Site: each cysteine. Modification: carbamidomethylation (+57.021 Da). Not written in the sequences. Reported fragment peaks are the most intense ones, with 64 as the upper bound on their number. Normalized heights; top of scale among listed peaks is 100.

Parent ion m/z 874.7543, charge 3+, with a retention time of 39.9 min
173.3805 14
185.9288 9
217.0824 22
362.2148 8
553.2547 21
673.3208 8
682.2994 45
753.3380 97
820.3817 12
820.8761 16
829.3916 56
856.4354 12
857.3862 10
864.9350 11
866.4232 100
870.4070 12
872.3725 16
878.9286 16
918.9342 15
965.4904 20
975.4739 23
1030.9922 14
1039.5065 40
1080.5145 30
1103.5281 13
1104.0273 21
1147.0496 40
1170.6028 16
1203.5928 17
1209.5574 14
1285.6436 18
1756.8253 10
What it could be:
* SELSQQIDRLDQEDVLAEFCAR (prob. 0.99)
Modified residues: only the fixed ones; Elemental formula: C109H176N32O41S; Error: +0.7 ppm; Matched intensity: 90%; Cleavages seen: 15 of 21; Precursor neutral mass: 2621.241 Da
Fragment annotation:
173.3805 14 ?
185.9288 9 ?
217.0824 22 b2
362.2148 8 ?
553.2547 21 y4
673.3208 8 b6
682.2994 45 y5
753.3380 97 y6
820.3817 12 b14-H2O^2+
820.8761 16 b14-NH3^2+
829.3916 56 b14^2+
856.4354 12 ?
857.3862 10 ?
864.9350 11 ?
866.4232 100 y7
870.4070 12 b15-NH3^2+
872.3725 16 ?
878.9286 16 b15^2+
918.9342 15 y15^2+
965.4904 20 y8
975.4739 23 y16^2+
1030.9922 14 y17-NH3^2+
1039.5065 40 y17^2+
1080.5145 30 y9
1103.5281 13 y18^2+
1104.0273 21 y18^2+ M+1
1147.0496 40 y19^2+
1170.6028 16 b10
1203.5928 17 y20^2+
1209.5574 14 y10
1285.6436 18 b11
1756.8253 10 b15

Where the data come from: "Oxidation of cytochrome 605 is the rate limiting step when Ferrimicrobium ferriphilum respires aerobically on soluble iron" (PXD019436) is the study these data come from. Material from Ferrimicrobium acidiphilum DSM 19497 was analysed. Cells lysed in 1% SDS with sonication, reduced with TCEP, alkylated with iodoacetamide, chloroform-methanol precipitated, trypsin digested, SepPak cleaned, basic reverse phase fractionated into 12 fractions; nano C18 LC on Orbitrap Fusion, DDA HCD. Sample conditions: strain: DSM 19497; material: cells. Proteolysis: trypsin. Mass spectrometer Orbitrap Fusion, fragmentation HCD.